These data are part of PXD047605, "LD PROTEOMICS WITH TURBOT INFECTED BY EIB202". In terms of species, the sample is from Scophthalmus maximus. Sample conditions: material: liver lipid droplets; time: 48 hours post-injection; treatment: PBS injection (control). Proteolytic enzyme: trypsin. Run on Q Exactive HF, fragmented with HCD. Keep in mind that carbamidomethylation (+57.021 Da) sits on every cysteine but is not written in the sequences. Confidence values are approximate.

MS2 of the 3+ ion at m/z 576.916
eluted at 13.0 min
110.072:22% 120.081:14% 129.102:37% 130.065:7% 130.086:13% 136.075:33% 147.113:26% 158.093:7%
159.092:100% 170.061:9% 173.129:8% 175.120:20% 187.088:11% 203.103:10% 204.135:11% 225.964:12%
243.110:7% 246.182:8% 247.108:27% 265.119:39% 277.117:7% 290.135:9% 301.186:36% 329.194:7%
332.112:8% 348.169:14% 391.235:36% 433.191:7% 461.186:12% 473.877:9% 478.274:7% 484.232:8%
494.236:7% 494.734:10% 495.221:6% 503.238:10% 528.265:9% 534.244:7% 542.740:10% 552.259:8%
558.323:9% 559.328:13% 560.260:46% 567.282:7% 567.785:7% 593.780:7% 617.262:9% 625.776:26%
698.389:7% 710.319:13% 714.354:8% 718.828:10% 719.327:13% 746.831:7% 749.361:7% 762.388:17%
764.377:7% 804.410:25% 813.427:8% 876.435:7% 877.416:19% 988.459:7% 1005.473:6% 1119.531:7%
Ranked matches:
#1 EYWMNQDGEM(+15.99)KPGK (99%)
Modifications: oxidation on M10; Formula: C74H109N19O25S2; Precursor neutral mass: 1727.726 Da
Fragment annotation: 147.113 [y(1)] | 204.135 [y(2)] | 301.186 [y(3)] | 762.388 [y(7)] | 877.416 [y(8)] | 1005.473 [y(9)] | 503.238 [y(9)^2] | 1119.531 [y(10)] | 560.260 [y(10)^2] | 625.776 [y(11)^2] | 718.828 [y(12)^2] | 129.102 [y(1)-H2O] | 130.086 [y(1)-NH3] | 698.389 [y(7)-CH4SO] | 988.459 [y(9)-NH3] | 494.236 [y(9)-H2O^2] | 494.734 [y(9)-NH3^2] | 528.265 [y(10)-CH4SO^2] | 593.780 [y(11)-CH4SO^2] | 617.262 [y(11)-NH3^2] | 710.319 [y(12)-NH3^2] | 461.186 [b(3)-H2O] | 265.119 [a(2)] | 243.110 [internal NQ] | 136.075 [immonium Y] | 159.092 [immonium W] | 719.327 [y(12)^2 iso1]